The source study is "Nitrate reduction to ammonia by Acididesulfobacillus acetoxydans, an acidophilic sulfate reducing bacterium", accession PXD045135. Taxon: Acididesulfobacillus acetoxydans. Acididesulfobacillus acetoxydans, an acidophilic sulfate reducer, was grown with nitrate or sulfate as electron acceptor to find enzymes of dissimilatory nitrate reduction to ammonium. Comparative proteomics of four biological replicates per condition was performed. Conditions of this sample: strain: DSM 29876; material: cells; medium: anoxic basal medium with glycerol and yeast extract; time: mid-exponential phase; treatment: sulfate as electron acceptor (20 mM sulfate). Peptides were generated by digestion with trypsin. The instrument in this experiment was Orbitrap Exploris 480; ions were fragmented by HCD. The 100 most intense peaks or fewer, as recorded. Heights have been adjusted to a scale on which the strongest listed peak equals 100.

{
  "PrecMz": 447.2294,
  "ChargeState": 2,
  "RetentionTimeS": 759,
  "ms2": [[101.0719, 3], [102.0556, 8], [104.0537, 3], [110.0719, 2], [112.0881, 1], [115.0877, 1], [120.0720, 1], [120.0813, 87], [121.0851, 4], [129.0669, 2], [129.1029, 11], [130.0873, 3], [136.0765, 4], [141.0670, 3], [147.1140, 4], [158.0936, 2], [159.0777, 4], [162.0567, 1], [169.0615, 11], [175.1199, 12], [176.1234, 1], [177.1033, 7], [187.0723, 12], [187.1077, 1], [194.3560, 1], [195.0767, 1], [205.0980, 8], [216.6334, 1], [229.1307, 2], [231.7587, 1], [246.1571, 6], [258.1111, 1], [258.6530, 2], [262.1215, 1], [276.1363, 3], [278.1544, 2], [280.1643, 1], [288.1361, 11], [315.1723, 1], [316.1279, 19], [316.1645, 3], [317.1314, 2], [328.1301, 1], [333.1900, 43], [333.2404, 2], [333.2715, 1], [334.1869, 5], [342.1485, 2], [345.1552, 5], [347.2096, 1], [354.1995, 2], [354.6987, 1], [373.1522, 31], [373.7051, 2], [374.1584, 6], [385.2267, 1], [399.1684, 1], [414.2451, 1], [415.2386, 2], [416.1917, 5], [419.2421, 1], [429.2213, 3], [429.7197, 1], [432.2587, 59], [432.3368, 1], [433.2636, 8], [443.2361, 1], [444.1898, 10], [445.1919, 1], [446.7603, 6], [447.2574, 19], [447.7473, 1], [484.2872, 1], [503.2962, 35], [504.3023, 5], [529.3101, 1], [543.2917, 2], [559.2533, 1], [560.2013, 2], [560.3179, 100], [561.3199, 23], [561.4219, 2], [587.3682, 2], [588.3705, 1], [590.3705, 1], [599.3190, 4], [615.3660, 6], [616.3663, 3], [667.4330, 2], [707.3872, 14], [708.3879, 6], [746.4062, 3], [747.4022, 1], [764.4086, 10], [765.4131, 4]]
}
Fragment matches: y1 (175.1199); y2 (246.1571); y3 (333.1900); y4 (432.2587); y4++ (216.6334); y5 (503.2962); y6 (560.3179); y7 (707.3872); y7++ (354.1995); y8 (764.4086); b2 (187.0723); y1-NH3 (158.0936); y2-NH3 (229.1307); y3-NH3 (316.1645); y4-H2O (414.2451); y6-NH3 (543.2917); y8-H2O++ (373.7051); b2-H2O (169.0615); b3-H2O (316.1279); b4-H2O (373.1522); b5-H2O (444.1898); a1 (102.0556); a2 (159.0777); int. GA-CO (101.0719); int. GA (129.0669); int. GF-CO (177.1033); int. VS (187.1077); int. GF (205.0980); int. GFG (262.1215); int. FGA (276.1363); imm(R-NH3) (112.0881); imm(F) (120.0813); imm(F) 13C (121.0851); y1 13C (176.1234); b3-H2O 13C (317.1314); y7++ 13C (354.6987); b4-H2O 13C (374.1584); y4 13C (433.2636); b5-H2O 13C (445.1919); y5 13C (504.3023); y6 13C (561.3199); y7 13C (708.3879); y8 13C (765.4131)
Leading candidate: EGFGAVSAR - 99%
Modifications: none
Monoisotopic mass: 892.4403 Da
Mass error: +4.4 ppm
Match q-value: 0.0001
Protein match: Small acid-soluble spore protein, alpha/beta-type, conserved site (DEACI_1747, A0A8S0W4Q3)
Location: 30-38
Protein's organism: Acididesulfobacillus acetoxydans
Neutral mass: 892.444 Da